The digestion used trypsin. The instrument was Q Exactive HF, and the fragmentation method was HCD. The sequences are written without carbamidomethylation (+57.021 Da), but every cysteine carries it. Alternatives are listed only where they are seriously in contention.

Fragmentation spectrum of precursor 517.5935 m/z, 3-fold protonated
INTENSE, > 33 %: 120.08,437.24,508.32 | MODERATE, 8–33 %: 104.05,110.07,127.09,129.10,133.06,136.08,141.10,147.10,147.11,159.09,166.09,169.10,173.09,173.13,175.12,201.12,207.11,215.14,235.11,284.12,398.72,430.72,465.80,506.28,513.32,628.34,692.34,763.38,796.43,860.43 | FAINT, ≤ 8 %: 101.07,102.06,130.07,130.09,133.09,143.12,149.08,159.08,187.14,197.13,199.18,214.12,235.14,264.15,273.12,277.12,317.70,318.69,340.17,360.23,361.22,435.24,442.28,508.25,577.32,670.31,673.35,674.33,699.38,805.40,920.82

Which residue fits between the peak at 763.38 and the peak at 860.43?
It works out to 97.05, which fits proline (P) (residue mass 97.05).

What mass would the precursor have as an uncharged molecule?
By the relation M = (m/z − 1.00728) × 3, M is 1549.759 Da.

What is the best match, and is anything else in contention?
FSAGGVATPADAALM(+15.99)R
Posterior probability: 99%

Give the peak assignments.
imm F	120.08
y(8)-CH4SO	796.43
y(6)-CH4SO	628.34
a(2)	207.11
internal-PAD	284.12
y(5)-CH4SO	513.32
y(8)	860.43
y(6)	692.34
y(8)^2	430.72
y(7)	763.38
b(2)	235.11
y(8)-CH4SO^2	398.72
imm M	104.05
y(1)	175.12
y(4)	506.28
y(10)-NH3^2	508.25
y(7)-CH4SO	699.38
y(5)	577.32
internal-SAGG	273.12
y(3)	435.24
y(4)-CH4SO	442.28
y(6)-H2O	674.33
internal-GGV	214.12

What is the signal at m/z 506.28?
That's y(4) at m/z 506.28, in other words the last 4 residues (ALMR), charge 1+.

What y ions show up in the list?
y1, y3, y4, y5, y6, y7 and y8.

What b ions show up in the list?
b2.

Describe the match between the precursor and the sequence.
The theoretical m/z is 517.5926, which gives an error of +1.8 ppm.